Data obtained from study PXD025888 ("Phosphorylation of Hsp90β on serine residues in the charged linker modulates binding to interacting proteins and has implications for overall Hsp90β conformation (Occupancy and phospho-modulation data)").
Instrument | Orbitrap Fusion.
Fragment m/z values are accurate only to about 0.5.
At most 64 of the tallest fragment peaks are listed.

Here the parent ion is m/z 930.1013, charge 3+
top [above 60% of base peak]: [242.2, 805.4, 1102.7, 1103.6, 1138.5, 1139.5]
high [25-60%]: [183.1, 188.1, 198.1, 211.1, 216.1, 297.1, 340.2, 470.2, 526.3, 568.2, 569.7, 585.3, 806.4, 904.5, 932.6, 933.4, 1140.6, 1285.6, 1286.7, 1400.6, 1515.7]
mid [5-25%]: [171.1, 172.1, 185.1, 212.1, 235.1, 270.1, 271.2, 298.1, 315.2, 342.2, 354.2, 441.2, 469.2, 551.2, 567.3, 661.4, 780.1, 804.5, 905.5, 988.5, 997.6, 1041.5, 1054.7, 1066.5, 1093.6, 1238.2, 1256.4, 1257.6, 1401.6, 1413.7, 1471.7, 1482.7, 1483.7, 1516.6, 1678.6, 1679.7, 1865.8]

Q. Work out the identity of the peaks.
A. 185.1 y1 +R(+10) | 242.2 y2 +G | 470.2 y4 +LD | 805.4 y7 +GYD | 904.5 y8 +V | 1041.5 y9 +H | 1138.5 y10 +P | 1285.6 y11 +F | 1400.6 y12 +D | 1515.7 y13 +D | 1678.6 y14 +Y | 933.4 y15 2+ +W | 997.6 y16 2+ +E | 216.1 b2 +NT | 315.2 b3 +V | 340.2 y3-NH3 | 988.5 y16-H2O 2+ | 198.1 b2-H2O | 297.1 b3-H2O | 354.2 b4-H2O | 469.2 b5-NH3 | 188.1 a2 | 567.3 b6-H2O or y5-H2O | 568.2 b6-NH3 or y5-NH3 | 585.3 y5 or b6 | 1102.7 y18 2+ or b19 2+ | 806.4 y7 M+1 | 905.5 y8 M+1 | 1139.5 y10 M+1 | 1286.7 y11 M+1 | 1401.6 y12 M+1 | 1516.6 y13 M+1 | 1679.7 y14 M+1

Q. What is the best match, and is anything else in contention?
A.
1) NTVGNVPLEWYDDFPHVGYDLDGR(+10) [0.99]

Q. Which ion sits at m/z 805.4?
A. The signal at m/z 805.4 corresponds to y7, namely the last 7 residues (GYDLDGR), charge 1+.